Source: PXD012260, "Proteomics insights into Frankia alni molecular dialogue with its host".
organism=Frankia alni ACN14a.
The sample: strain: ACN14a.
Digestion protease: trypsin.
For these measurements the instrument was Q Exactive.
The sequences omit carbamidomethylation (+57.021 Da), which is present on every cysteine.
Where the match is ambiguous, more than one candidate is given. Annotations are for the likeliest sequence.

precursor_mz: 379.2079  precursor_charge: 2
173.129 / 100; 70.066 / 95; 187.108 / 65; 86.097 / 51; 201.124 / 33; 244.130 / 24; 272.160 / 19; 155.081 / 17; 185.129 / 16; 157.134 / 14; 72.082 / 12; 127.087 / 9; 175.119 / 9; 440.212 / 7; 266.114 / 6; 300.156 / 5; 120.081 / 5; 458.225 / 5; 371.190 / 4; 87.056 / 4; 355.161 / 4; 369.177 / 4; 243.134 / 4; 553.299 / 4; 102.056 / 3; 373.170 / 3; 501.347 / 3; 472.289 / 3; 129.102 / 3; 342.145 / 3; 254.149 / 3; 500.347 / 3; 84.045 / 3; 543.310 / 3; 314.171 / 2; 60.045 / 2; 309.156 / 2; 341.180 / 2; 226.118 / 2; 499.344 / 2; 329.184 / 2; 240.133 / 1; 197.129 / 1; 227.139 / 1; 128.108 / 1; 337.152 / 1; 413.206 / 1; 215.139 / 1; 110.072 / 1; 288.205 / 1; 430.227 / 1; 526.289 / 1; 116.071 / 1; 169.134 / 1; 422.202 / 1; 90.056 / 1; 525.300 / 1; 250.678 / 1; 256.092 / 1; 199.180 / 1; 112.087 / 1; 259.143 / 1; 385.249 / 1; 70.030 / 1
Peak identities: 90.056 = y1 +A | 187.108 = y2 +P | 244.130 = y3 +G | 373.170 = y4 +E | 201.124 = b2 +SL | 272.160 = b3 +A | 385.249 = b4 +L | 226.118 = y3-H2O | 355.161 = y4-H2O | 254.149 = b3-H2O | 553.299 = b6-H2O | 60.045 = a1 | 173.129 = a2 | 127.087 = int. GP-CO | 155.081 = int. GP | 157.134 = int. LA-CO | 185.129 = int. LA | 215.139 = int. LE-CO | 243.134 = int. LE | 300.156 = int. LEG | 314.171 = int. ALE | 371.190 = int. ALEG | 70.066 = imm P | 84.045 = imm E-H2O | 86.097 = imm L/I | 102.056 = imm E
First choice: SLALEGPA (99%)
Monoisotopic mass: 756.4018 Da
Precursor mass error: -0.7 ppm
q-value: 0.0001
From protein: Acyl-CoA dehydrogenase, long-chain specific (LCAD) (FRAAL2362, Q0RN78)
Protein positions: 377-384